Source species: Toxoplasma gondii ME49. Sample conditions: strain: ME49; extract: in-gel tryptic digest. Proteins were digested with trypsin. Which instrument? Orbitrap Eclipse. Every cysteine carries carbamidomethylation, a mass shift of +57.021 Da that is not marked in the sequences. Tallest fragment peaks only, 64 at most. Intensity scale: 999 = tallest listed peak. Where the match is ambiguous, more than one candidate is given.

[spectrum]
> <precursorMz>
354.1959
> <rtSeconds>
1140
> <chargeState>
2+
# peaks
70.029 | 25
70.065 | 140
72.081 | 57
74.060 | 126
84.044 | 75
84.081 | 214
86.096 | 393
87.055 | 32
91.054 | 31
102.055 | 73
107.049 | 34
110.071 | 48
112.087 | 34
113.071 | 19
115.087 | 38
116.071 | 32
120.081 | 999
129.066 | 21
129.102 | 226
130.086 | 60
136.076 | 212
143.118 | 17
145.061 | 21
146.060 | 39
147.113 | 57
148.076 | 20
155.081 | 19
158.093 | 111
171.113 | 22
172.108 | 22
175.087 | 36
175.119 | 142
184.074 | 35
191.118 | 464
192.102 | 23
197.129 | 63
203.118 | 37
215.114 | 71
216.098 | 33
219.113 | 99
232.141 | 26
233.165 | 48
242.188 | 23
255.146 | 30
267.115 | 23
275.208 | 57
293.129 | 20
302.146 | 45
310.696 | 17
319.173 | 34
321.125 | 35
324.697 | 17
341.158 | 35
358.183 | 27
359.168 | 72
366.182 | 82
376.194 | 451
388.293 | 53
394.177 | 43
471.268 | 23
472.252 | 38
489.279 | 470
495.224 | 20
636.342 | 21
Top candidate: AFLGSGR, 99%
Modified residues: none
Chemical formula: C31H50N10O9
Monoisotopic mass: 706.3762 Da
Precursor mass error: +1.4 ppm
Explained intensity: 60%
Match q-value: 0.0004
Protein match: AP2 domain transcription factor AP2X-1 (AP2X1, S8G6D4)
Location: 541-547
Measured neutral mass: 706.377 Da
Order not shown by the fragments: none
Ions assigned:
| m/z | ion |
|---|---|
| 86.10 | imm L/I |
| 112.09 | imm R-NH3 |
| 120.08 | imm F |
| 143.12 | int. LG-CO |
| 145.06 | int. GS |
| 158.09 | y1-NH3+ |
| 171.11 | int. LG |
| 175.12 | y1+ |
| 191.12 | a2+ |
| 215.11 | y2-NH3+ |
| 219.11 | b2+ |
| 232.14 | y2+ |
| 302.15 | y3-NH3+ |
| 319.17 | y3+ |
| 358.18 | y4-H2O+ |
| 359.17 | y4-NH3+ |
| 376.19 | y4+ |
| 471.27 | y5-H2O+ |
| 472.25 | y5-NH3+ |
| 489.28 | y5+ |
| 636.34 | y6+ |